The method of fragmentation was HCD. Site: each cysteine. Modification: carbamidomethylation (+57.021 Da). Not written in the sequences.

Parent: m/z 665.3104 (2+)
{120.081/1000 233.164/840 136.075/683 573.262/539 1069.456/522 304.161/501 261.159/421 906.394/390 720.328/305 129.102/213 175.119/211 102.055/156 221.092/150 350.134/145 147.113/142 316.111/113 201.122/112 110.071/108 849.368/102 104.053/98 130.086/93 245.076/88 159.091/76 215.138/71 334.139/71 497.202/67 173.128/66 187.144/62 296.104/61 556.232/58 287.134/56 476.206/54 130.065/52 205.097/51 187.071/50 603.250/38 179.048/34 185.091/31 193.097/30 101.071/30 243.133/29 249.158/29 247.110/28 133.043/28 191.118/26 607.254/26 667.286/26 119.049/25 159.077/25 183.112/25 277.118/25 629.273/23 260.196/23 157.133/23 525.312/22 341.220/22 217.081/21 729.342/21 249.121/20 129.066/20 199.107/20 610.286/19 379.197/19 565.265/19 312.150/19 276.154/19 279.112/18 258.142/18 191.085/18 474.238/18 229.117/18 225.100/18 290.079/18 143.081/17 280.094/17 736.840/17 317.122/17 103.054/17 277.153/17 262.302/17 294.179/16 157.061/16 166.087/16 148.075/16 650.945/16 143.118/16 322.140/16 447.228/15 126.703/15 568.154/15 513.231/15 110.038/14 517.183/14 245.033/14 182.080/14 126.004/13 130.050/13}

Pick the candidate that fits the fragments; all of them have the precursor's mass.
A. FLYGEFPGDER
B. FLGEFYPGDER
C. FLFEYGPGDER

Result: A, FLYGEFPGDER.

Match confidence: very high, 99%
Ion assignments: 102.055 (Imm-E); 120.081 (Imm-F); 136.075 (Imm-Y); 159.077 (int GE-CO); 175.119 (y1); 187.071 (int GE); 193.097 (int YG-CO); 217.081 (int DE-CO); 221.092 (int YG); 233.164 (a2); 245.076 (int DE); 249.121 (int EF-CO); 249.158 (int LY-CO); 261.159 (b2); 277.118 (int EF); 277.153 (int LY); 287.134 (y5²⁺); 304.161 (y2); 334.139 (int GEF); 350.134 (int YGE); 476.206 (y4); 497.202 (int YGEF); 556.232 (y5-NH3); 573.262 (y5); 610.286 (b5); 720.328 (y6); 849.368 (y7); 906.394 (y8); 1069.456 (y9)